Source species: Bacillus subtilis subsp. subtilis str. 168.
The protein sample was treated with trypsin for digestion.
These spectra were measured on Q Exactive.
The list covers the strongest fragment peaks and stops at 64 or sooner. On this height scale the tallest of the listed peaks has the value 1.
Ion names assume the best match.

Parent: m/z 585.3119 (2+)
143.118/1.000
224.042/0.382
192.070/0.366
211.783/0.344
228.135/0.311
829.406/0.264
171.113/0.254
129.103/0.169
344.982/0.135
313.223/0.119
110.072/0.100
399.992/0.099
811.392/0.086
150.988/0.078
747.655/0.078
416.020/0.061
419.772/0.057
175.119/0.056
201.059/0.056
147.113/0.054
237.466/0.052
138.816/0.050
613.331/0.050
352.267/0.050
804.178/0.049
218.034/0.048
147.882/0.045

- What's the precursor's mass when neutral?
  M = (m/z − 1.00728) × 2 = 1168.609 Da.

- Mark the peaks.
  m/z 147.11: y1 +K
m/z 613.33: y5
m/z 829.41: y7 +SE
m/z 171.11: b2 +GL
m/z 228.14: b3 +G
m/z 129.10: y1-18
m/z 811.39: y7-18
m/z 143.12: a2
m/z 110.07: H immonium

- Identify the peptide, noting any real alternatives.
  #1 GLGISEDLHTK	confident, 99%

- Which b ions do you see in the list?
  b2 and b3.

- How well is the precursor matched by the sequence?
  Error in ppm: +0.4 (calculated m/z 585.3117).